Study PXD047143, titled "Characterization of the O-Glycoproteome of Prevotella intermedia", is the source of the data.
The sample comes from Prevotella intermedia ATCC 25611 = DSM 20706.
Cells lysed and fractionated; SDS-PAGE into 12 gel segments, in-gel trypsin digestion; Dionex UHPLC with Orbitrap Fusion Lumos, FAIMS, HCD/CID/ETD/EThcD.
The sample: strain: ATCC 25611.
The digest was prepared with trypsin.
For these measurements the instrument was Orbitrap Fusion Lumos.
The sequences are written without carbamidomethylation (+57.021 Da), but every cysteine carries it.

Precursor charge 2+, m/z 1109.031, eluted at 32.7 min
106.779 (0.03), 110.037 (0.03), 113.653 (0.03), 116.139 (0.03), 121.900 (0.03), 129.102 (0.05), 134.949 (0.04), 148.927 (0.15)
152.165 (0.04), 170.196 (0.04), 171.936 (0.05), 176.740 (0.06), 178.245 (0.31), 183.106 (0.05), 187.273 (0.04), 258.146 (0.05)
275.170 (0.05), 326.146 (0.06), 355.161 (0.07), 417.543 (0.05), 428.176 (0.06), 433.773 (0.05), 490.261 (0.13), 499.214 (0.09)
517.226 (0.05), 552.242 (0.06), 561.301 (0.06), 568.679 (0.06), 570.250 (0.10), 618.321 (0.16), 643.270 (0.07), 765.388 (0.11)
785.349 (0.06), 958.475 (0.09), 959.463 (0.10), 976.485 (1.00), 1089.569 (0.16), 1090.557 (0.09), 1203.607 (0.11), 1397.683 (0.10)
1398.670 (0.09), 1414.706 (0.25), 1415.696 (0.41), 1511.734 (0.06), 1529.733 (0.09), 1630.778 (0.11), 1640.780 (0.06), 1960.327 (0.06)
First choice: AATEGSATNPNNLPNFGASQQK (confidence 90%)
PTMs: none
Formula: C92H145N29O35
Explained intensity: 57%
Neutral mass: 2216.047 Da
Identified fragments:
ion	m/z
y2	275.17
y4	490.26
y5	561.30
y6	618.32
y7	765.39
y9	976.49
y10	1089.57
y11	1203.61
y13	1414.71
b6	517.23
y1-18	129.10
y2-17	258.15
y9-18	958.48
y9-17	959.46
y13-17	1397.68
y14-17	1511.73
b4-18	355.16
b6-18	499.21
b7-18	570.25
b9-18	785.35
int. NPN	326.15